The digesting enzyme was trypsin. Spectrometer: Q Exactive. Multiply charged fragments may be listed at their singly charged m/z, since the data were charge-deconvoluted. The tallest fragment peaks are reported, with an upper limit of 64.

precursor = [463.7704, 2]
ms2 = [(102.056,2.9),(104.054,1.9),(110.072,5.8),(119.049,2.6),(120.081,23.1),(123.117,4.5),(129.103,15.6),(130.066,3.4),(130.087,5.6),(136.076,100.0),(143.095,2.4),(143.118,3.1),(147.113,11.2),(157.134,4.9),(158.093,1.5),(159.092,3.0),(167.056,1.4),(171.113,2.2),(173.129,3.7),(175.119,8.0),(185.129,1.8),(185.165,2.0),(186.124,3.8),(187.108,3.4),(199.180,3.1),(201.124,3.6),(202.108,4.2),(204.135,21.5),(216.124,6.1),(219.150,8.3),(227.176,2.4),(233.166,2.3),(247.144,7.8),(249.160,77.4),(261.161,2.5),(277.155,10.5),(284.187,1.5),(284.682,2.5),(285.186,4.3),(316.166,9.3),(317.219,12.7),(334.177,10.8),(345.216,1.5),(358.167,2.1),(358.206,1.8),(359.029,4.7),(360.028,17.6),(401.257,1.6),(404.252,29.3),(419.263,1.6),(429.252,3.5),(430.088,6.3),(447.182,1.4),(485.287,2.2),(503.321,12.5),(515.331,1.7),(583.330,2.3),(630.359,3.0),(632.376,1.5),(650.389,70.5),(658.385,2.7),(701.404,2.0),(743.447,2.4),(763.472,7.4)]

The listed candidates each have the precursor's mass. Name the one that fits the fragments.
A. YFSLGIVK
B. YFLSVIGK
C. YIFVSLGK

C

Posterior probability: 99%
Annotated peaks:
| m/z | ion |
|---|---|
| 147.113 | y1 |
| 204.135 | y2 |
| 317.219 | y3 |
| 404.252 | y4 |
| 503.321 | y5 |
| 650.389 | y6 |
| 763.472 | y7 |
| 277.155 | b2 |
| 129.103 | y1-H2O |
| 130.087 | y1-NH3 |
| 186.124 | y2-H2O |
| 187.108 | y2-NH3 |
| 632.376 | y6-H2O |
| 249.160 | a2 |
| 143.118 | internal LG-CO |
| 171.113 | internal LG |
| 173.129 | internal SL-CO |
| 201.124 | internal SL |
| 219.150 | internal FV-CO |
| 233.166 | internal IF-CO |
| 247.144 | internal FV |
| 261.161 | internal IF |
| 316.166 | internal FVS-H2O |
| 334.177 | internal FVS |
| 120.081 | immonium F |
| 136.076 | immonium Y |